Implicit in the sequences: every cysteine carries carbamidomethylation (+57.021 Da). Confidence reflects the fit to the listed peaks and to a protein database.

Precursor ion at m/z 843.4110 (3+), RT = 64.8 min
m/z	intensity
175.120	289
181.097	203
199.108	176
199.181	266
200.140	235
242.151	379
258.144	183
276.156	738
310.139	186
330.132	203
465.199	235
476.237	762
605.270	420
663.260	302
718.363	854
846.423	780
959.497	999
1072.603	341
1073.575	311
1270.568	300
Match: YGFGTGDSSGSPTELLLQLEAEEK
Estimated confidence: probable, 90%
Could also be: none
Modifications: none | Molecular formula: C110H170N26O42 | Calculated mass: 2527.1966 Da | Error: +5.8 ppm | Cleavages seen: 6 of 23 | Neutral mass: 2527.211 Da
Explained peaks:
y2 276.156
y4 476.237
y6 718.363
y7 846.423
y8 959.497
y9 1072.603
y2-H2O 258.144
internal PT-H2O 181.097
internal PT 199.108
internal LQ 242.151
internal EAE 330.132

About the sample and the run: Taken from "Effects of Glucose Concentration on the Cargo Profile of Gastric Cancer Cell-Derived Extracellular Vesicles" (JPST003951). Species sampled: Mus musculus. EVs isolated from conditioned media of GAN-KP cells; proteins analysed by LC-MS/MS on a Q Exactive and searched against SwissProt Mus musculus. Conditions of this sample: strain: GAN-KP gastric cancer cells; material: extracellular vesicles from conditioned medium. Digestion: trypsin. Mass spectrometer: Q Exactive.